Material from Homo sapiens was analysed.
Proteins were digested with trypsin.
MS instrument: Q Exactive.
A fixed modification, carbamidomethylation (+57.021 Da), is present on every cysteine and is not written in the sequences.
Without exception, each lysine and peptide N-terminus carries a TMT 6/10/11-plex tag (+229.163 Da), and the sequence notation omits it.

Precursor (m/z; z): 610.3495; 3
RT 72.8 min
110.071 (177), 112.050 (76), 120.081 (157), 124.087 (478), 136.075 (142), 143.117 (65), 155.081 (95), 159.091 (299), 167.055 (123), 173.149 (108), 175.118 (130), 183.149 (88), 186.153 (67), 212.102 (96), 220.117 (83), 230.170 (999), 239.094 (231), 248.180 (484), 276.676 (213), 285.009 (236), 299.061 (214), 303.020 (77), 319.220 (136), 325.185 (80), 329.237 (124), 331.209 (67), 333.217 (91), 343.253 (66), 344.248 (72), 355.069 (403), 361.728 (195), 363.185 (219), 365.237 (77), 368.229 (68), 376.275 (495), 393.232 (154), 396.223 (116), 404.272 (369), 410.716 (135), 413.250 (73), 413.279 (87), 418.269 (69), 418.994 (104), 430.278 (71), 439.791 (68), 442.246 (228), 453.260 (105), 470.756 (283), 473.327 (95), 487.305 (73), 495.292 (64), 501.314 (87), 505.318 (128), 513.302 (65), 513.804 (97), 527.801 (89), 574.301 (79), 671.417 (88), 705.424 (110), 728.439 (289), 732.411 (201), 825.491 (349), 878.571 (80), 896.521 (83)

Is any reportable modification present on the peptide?
Yes, as follows: phosphorylation on S3.

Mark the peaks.
175.12 (y1); 331.21 (y3); 430.28 (y4); 501.31 (y5); 671.42 (y7); 728.44 (y8); 825.49 (y9); 413.25 (y9(2+)); 896.52 (y10); 410.72 (b5(2+)); 276.68 (b3-H3PO4(2+)); 333.22 (b4-H3PO4(2+)); 361.73 (b5-H3PO4(2+)); 418.27 (b6-H3PO4(2+)); 230.17 (intact tag)

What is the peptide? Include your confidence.
1. RPS[+79.9663]LGLAPGGLAVVGR: near certain, 99%

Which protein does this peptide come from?
Protein Wiz (WIZ, O95785), residues 1478 to 1493.

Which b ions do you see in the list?
b5.